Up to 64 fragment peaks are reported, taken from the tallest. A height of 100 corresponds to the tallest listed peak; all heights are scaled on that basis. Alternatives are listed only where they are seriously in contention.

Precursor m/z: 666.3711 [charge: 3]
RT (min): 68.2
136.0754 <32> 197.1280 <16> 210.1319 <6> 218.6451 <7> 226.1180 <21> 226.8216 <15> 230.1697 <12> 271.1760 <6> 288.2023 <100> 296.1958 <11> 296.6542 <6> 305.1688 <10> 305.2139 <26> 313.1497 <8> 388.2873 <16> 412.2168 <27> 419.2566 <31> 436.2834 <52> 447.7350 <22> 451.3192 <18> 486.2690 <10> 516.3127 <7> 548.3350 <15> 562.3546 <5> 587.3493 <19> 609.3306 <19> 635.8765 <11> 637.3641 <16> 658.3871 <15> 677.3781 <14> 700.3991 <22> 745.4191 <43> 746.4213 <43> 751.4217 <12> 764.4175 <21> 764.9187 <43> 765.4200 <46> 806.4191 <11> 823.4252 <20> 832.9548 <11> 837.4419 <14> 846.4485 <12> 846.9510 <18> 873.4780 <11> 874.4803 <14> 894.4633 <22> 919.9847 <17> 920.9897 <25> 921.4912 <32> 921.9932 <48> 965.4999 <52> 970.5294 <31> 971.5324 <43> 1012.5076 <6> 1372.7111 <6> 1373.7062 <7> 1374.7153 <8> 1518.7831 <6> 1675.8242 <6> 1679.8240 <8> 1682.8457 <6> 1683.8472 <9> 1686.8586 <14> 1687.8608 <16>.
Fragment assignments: imm Y (136.0754), cleaved tag (305.2139), y1 (451.3192), a2 (587.3493), y10 2+ (765.4200), b5-NH3 (1012.5076)
Putative IDs:
  [TMTpro]-YFREEFEAGIK[TMTpro]	60%
  none of these	40%
Precursor neutral mass: 1996.091 Da

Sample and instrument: Digest: trypsin. Source instrument: Orbitrap Fusion Lumos.